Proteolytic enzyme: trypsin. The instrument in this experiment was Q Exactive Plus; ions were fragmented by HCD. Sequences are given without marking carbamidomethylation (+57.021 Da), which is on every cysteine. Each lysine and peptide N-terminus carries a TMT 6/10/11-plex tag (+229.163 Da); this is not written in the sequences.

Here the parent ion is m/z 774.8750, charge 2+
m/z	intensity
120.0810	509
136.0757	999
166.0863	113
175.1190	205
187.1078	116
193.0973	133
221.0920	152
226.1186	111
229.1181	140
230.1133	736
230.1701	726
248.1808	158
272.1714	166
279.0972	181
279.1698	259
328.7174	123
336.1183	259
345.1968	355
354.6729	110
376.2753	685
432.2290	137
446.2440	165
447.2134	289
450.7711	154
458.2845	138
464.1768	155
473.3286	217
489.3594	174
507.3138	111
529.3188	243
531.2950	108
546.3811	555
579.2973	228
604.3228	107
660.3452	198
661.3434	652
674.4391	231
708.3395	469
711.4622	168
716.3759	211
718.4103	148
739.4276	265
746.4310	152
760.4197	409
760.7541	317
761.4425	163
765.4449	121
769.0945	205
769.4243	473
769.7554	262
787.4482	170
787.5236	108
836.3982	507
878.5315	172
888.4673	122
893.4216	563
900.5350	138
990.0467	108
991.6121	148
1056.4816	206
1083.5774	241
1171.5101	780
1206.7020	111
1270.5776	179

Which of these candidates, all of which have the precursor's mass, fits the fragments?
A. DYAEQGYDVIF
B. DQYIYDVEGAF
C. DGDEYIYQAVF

The peptide is DYAEQGYDVIF (A).

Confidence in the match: 99%
Assignments:
mz,ion
166.0863,y1+
279.1698,y2+
345.1968,b1+
579.2973,b3+
708.3395,b4+
836.3982,b5+
893.4216,b6+
1056.4816,b7+
1171.5101,b8+
1270.5776,b9+
336.1183,GYD internal
464.1768,QGYD internal
120.0810,Imm-F
136.0757,Imm-Y
230.1701,cleaved tag